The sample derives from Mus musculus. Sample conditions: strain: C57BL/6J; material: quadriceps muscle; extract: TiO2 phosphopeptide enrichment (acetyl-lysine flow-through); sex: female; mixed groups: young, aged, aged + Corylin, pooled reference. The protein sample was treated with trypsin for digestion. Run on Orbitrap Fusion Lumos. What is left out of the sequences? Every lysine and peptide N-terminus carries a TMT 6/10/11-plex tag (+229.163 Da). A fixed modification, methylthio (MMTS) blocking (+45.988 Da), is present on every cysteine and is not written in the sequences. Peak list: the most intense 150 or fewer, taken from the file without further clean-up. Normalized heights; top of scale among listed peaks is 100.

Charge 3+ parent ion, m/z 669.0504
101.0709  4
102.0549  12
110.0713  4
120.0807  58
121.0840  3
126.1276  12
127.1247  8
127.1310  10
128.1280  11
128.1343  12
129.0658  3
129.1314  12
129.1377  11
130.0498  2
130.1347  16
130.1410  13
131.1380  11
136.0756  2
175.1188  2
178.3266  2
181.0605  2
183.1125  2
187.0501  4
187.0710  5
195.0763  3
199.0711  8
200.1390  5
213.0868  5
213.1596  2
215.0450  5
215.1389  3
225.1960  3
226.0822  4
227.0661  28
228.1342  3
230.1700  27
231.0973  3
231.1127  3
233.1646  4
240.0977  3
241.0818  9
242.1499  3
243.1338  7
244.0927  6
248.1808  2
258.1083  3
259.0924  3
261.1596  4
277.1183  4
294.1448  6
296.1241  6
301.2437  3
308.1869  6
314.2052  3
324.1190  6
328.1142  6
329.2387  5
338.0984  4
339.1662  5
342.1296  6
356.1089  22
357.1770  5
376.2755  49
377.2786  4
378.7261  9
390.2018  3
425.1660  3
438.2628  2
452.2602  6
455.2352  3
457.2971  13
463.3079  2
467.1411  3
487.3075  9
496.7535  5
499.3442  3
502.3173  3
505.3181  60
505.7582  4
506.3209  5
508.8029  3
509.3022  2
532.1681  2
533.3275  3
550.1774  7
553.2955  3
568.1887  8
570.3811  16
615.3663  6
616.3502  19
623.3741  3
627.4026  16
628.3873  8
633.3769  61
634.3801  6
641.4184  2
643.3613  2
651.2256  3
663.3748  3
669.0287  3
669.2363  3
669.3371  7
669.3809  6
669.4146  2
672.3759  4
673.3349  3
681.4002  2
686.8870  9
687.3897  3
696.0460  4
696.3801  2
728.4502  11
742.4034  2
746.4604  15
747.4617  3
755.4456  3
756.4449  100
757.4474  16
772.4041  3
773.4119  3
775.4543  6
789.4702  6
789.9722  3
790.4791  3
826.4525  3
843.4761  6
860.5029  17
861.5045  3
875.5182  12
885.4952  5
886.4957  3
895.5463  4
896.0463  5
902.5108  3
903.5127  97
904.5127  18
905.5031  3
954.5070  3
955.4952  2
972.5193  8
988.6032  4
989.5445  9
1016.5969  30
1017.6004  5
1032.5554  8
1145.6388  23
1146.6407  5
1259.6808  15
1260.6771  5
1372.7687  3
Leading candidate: VQLGEFLENLQEK
Confidence in the match: 99%
Alternative assignments: none close
Formula: C85[13C]8H151N19[15N]2O27
Error: -0.2 ppm
Bond coverage: 12 of 12
Protein: Cardiomyopathy-associated protein 5 (Cmya5, Q70KF4)
Interpreted peaks: immonium Q at 101.07 | immonium E at 102.05 | immonium F at 120.08 | immonium F M+1 at 121.08 | reporter ion at 126.13 | reporter ion at 127.12 | reporter ion at 127.13 | reporter ion at 128.13 | reporter ion at 128.13 | reporter ion at 129.13 | reporter ion at 129.14 | reporter ion at 130.13 | reporter ion at 130.14 | reporter ion at 131.14 | GE internal at 187.07 | NL-CO internal at 200.14 | LE-CO internal at 215.14 | EN-H2O internal at 226.08 | NL internal at 228.13 | tag ion at 230.17 | FL-CO internal at 233.16 | QE-H2O internal at 240.10 | QL internal at 242.15 | LE internal at 243.13 | EN internal at 244.09 | QE internal at 258.11 | FL internal at 261.16 | EF internal at 277.12 | a1 at 301.24 | y3-H2O++ at 308.19 | b1 at 329.24 | LEN-H2O internal at 339.17 | LEN internal at 357.18 | y1 at 376.28 | y1 M+1 at 377.28 | EFL internal at 390.20 | b2 at 457.30 | y2-H2O at 487.31 | y2 at 505.32 | y2 M+1 at 506.32 | b3 at 570.38 | y3-H2O at 615.37 | y3-NH3 at 616.35 | b4 at 627.40 | y3 at 633.38 | y3 M+1 at 634.38 | prec-NH3+++ at 663.37 | y4-H2O at 728.45 | y4 at 746.46 | y4 M+1 at 747.46 | b5 at 756.44 | b5 M+1 at 757.45 | y5-NH3 at 843.48 | y5 at 860.50 | y5 M+1 at 861.50 | a6 at 875.52 | b6-H2O at 885.50 | b6-H2O M+1 at 886.50 | b6 at 903.51 | b6 M+1 at 904.51 | y6-NH3 at 972.52 | a7 at 988.60 | y6 at 989.54 | b7 at 1016.60 | b7 M+1 at 1017.60 | b8 at 1145.64 | b8 M+1 at 1146.64 | b9 at 1259.68 | b9 M+1 at 1260.68 | b10 at 1372.77